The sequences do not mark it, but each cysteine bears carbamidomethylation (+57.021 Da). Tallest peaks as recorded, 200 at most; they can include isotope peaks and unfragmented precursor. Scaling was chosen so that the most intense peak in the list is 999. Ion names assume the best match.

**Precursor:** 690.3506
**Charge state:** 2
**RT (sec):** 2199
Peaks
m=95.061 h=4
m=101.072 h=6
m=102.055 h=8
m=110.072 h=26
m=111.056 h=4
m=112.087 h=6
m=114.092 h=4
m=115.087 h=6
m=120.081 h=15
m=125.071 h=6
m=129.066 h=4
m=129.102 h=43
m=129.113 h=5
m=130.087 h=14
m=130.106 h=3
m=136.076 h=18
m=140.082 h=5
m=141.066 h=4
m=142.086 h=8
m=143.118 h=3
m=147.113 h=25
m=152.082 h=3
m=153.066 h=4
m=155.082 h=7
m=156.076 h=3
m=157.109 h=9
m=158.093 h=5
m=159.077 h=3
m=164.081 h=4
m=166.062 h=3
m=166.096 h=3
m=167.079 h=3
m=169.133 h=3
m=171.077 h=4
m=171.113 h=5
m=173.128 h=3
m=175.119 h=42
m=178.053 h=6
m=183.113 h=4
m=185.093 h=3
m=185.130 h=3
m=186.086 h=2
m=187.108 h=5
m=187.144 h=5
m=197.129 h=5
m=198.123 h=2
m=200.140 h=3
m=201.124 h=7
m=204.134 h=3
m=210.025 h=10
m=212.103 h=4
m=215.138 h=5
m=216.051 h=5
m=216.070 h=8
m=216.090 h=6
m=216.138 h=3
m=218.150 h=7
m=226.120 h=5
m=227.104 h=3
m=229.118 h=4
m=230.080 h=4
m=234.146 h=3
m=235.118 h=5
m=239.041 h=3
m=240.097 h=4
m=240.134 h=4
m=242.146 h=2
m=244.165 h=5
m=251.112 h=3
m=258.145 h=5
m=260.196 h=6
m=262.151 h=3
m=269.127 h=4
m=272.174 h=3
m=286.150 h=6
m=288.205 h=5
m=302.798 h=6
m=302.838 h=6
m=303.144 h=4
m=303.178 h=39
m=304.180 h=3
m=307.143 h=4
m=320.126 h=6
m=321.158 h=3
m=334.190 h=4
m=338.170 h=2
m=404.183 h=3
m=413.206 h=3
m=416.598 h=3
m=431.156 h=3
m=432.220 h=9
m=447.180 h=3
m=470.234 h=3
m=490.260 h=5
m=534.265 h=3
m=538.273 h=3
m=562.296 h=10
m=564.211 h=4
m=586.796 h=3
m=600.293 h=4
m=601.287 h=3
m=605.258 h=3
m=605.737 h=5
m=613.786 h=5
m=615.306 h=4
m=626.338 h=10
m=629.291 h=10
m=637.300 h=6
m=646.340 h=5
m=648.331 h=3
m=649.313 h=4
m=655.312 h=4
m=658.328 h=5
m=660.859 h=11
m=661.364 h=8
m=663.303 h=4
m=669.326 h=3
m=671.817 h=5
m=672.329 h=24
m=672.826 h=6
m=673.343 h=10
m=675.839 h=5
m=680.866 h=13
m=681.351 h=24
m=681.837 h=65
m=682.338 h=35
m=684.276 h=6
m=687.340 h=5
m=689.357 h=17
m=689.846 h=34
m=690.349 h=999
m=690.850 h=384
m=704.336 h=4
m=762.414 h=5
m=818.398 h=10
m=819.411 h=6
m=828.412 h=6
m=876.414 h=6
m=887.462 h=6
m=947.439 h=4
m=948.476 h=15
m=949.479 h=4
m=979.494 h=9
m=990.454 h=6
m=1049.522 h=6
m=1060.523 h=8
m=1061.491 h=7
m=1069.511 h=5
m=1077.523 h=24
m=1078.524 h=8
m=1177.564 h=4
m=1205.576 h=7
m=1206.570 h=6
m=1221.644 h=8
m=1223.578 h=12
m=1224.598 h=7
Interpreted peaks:
* 175.119 = y1 +R
* 303.178 = y2 +Q
* 432.220 = y3 +E
* 818.398 = y7
* 947.439 = y8 +E
* 1060.523 = y9 +L
* 1223.578 = y10 +Y
* 562.296 = b4
* 762.414 = b6 +SL
* 948.476 = b8 +GE
* 1077.523 = b9 +E
* 1205.576 = b10 +Q
* 157.109 = y1-H2O
* 158.093 = y1-NH3
* 286.150 = y2-NH3
* 303.144 = b2-NH3
* 129.113 = a1
* 1049.522 = a9
* 681.351 = prec-H2O^2
* 681.837 = prec-NH3^2
* 690.349 = prec^2
* 240.134 = int(SLG-H2O)
* 258.145 = int(SLG)
* 101.072 = imm. Q
* 102.055 = imm. E
* 112.087 = imm. R-NH3
* 136.076 = imm. Y
* 304.180 = y2 iso1
* 682.338 = prec-NH3^2 iso1
* 690.850 = prec^2 iso1
* 949.479 = b8 iso1
* 1078.524 = b9 iso1
* 1206.570 = b10 iso1
Call: RYLESLGEEQR
Reliability: 0.99
Other possibilities: none
Formula: C58H94N18O21; Calculated monoisotopic mass: 1378.6841 Da; Matched intensity: 71%; Cleavages seen: 8 of 10; Protein's organism: Mus musculus; Measured neutral mass: 1378.687 Da; Order not fixed by the main ion series: S5-L6, G7-E8

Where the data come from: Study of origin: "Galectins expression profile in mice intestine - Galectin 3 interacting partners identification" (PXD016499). Origin (species): Mus musculus. Conditions of this sample: strain: C57BL/6; material: jejunum enterocytes. Enzyme used for proteolysis: trypsin. The technique used to fragment the peptides was HCD.